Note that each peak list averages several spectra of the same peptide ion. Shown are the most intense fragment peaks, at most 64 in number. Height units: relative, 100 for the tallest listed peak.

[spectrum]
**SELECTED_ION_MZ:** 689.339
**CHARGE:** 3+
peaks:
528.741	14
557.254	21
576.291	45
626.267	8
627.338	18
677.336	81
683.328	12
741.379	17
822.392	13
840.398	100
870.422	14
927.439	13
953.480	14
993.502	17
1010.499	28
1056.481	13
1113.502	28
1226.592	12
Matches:
  SGGTKPVNEGEGLYTGTGDVK, probability 90%
Explained intensity: 96%; Bond coverage: 9 of 20; Stretches of unproven order: S1-V7, G16-K21
Peak labels:
576.291 y6
677.336 y7
840.398 y8
953.480 y9
1010.499 y10
627.338 b7
741.379 b8
870.422 b9
927.439 b10
1056.481 b11
528.741 b11^2+
1113.502 b12
557.254 b12^2+
1226.592 b13
822.392 y8-H2O
683.328 p-H2O^3+
626.267 PVNEGE internal

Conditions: The sample derives from Zea mays. Fragmentation | CID.